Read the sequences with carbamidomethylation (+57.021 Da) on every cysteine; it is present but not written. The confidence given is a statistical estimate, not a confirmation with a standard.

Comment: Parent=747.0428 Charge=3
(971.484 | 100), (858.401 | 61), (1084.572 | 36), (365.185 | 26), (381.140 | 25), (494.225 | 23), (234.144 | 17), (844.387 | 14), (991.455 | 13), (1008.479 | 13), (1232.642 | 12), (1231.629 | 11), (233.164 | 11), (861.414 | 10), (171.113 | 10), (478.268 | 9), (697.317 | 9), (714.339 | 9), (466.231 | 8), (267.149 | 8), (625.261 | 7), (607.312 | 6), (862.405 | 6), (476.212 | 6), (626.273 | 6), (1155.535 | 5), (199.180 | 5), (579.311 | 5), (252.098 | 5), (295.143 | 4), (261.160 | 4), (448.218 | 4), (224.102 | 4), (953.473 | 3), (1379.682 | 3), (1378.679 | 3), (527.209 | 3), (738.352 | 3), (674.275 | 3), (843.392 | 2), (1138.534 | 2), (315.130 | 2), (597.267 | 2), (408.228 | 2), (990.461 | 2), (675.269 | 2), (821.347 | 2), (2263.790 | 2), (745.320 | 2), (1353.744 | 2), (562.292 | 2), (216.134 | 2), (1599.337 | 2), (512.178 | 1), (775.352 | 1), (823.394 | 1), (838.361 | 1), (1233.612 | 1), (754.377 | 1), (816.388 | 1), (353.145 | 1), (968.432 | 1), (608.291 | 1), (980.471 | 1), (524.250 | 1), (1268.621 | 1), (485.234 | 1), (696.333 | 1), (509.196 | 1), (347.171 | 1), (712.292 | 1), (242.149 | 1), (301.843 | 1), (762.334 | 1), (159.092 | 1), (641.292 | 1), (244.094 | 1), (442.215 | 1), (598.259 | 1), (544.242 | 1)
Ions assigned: 234.144 [y2+ +SK], 365.185 [y3+ +M], 478.268 [y4+ +I], 607.312 [y5+ +E], 858.401 [y8+ +N(-nh3)GP], 971.484 [y9+ +I], 1084.572 [y10+ +L], 1231.629 [y11+ +F], 171.113 [b2+ +AV], 242.149 [b3+ +A], 485.234 [b5+ +NE], 714.339 [b8+ +TGA], 861.414 [b9+ +F], 1008.479 [b10+ +F], 1155.535 [b11+ +F], 1268.621 [b12+ +L], 216.134 [y2-H2O+], 347.171 [y3-H2O+], 953.473 [y9-H2O+], 754.377 [y13-H2O++], 626.273 [b7-NH3+], 696.333 [b8-H2O+], 697.317 [b8-NH3+], 843.392 [b9-H2O+], 844.387 [b9-NH3+], 990.461 [b10-H2O+], 991.455 [b10-NH3+], 1138.534 [b11-NH3+], 233.164 [internal FL-CO], 244.094 [internal NE], 252.098 [internal N(-nh3)GP], 261.160 [internal FL], 267.149 [internal FF-CO], 295.143 [internal FF], 315.130 [internal ANE], 381.140 [internal N(-nh3)GPE], 408.228 [internal FFL], 442.215 [internal FFF], 1232.642 [y11+ iso1]
Possible peptides:
* AVANETGAFFFLIN(-nh3)GPEIMSK: 0.70
Precursor neutral mass: 2238.107 Da

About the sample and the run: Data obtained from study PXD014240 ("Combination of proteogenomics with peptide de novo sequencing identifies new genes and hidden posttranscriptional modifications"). Sample species: Sordaria macrospora. Sample details: strain: R19027 (wild type); genotype: wild type; genome: PRJNA391581; material: mycelium; time: 7 days; medium: BMM liquid medium; method: trypsin digestion, pH 8. The enzyme used for digestion was trypsin.